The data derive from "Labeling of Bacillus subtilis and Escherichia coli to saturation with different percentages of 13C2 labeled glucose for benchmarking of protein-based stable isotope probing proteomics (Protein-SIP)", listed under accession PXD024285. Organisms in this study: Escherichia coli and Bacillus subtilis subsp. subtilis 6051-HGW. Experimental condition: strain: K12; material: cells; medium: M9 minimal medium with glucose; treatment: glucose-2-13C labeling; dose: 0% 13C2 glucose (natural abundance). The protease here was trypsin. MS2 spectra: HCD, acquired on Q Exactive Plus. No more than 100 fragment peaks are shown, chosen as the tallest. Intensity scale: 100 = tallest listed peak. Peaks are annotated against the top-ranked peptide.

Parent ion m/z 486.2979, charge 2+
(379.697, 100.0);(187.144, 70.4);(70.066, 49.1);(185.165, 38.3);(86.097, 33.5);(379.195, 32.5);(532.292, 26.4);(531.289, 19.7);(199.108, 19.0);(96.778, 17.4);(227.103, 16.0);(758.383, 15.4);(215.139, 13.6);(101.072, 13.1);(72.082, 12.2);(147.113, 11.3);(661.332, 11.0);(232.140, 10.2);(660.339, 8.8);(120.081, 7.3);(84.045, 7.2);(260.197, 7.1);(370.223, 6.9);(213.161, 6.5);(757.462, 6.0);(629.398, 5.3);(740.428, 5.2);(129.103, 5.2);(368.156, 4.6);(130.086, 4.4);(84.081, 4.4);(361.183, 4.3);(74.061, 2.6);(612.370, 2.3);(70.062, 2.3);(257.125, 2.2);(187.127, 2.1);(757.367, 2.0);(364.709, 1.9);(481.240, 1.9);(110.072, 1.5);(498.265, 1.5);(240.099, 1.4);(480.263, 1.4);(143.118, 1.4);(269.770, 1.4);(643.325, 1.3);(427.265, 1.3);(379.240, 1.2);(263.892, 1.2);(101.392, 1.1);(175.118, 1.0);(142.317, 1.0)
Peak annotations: 147.113 y1 +K | 260.197 y2 +I | 629.398 y5 +QQI | 757.462 y6 +Q | 215.139 b2 +TL | 129.103 y1-H2O | 130.086 y1-NH3 | 612.370 y5-NH3 | 740.428 y6-NH3 | 427.265 y7-NH3++ | 74.061 a1 | 187.144 a2 | 498.265 int(LQQQ) | 84.045 immonium Q-NH3 | 84.081 immonium K-NH3 | 86.097 immonium L/I | 101.072 immonium Q
Proposed peptides:
#1 TLQQQIIK [0.95]
Calculated monoisotopic mass: 970.5811 Da; Share of listed intensity explained: 31%; Protein match: NH(3)-dependent NAD(+) synthetase (nadE, Q8XDZ9); Species: Escherichia coli